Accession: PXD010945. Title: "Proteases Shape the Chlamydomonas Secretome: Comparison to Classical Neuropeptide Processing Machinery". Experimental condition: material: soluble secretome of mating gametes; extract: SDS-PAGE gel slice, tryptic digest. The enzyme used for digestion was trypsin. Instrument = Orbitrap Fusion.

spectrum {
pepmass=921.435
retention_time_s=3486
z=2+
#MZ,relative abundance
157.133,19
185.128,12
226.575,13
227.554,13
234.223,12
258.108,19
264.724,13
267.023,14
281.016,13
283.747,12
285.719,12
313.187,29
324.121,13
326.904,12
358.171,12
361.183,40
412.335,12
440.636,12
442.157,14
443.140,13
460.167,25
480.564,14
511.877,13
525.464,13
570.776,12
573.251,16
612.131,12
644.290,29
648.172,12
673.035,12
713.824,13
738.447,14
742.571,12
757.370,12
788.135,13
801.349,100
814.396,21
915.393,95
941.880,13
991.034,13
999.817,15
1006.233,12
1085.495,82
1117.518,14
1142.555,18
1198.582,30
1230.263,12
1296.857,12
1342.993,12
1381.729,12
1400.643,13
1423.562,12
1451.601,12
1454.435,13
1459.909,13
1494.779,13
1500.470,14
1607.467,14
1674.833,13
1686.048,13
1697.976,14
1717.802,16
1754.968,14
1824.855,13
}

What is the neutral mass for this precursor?
Evaluating 2 × (m/z − 1.00728) gives 1840.855 Da.

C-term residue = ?
Arginine, written R.

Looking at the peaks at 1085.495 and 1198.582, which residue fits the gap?
The step is 113.087; leucine or isoleucine (L/I) has residue mass 113.084 and matches it.

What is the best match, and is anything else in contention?
AIQESDIGINPNNDGER (prob. 99%)

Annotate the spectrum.
a2 at 157.133; b2 at 185.128; QE internal at 258.108; b3 at 313.187; y3 at 361.183; QESD internal at 460.167; b6 at 644.290; b7 at 757.370; y7 at 801.349; b8 at 814.396; y8 at 915.393; y10 at 1085.495; y11 at 1198.582; y13 at 1400.643

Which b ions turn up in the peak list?
b2, b3, b6, b7 and b8.

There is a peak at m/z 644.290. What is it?
The identity of the m/z 644.290 peak is b6: the first 6 residues (AIQESD), charge 1+.